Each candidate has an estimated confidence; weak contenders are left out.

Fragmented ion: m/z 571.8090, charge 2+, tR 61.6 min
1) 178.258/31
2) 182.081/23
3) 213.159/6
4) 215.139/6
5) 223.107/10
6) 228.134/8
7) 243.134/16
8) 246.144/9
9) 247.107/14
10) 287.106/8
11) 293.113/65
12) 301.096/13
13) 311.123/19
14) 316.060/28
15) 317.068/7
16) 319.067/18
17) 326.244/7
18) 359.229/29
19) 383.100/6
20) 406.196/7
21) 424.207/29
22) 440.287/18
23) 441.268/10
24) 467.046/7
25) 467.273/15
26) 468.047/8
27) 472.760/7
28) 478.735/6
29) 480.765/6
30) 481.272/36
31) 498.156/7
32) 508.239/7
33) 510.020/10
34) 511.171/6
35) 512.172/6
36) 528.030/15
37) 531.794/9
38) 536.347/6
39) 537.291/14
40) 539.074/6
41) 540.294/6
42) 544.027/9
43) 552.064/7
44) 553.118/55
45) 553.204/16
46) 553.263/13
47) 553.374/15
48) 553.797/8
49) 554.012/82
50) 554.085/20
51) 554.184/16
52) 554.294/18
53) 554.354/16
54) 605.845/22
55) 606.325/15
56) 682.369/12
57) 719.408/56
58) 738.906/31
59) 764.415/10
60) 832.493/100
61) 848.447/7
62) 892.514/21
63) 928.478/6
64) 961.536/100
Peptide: SYKNLLLEY
Estimated confidence: high, 99%
Modified residues: none | Molecular formula: C54H83N11O16 | Matched intensity: 44% | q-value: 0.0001 | Taxon: Homo sapiens | Neutral mass: 1141.603 Da | Order taken from the database: S1-Y2, N4-L5
Peaks accounted for: y1 (182.08); LE-CO internal (215.14); a2 (223.11); NL internal (228.13); LE internal (243.13); y2-H2O (293.11); y2 (311.12); y3-H2O (406.20); y3 (424.21); b8-NH3++ (472.76); b8++ (481.27); y4 (537.29); b5 (606.33); b6 (719.41); y6 (764.42); b7 (832.49); y7 (892.51); b8 (961.54)

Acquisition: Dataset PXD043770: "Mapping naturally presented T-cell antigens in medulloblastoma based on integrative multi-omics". Sample source (organism): Homo sapiens. These are peptides measured without any protease digest. Instrument and fragmentation method: Orbitrap Fusion Lumos, CID.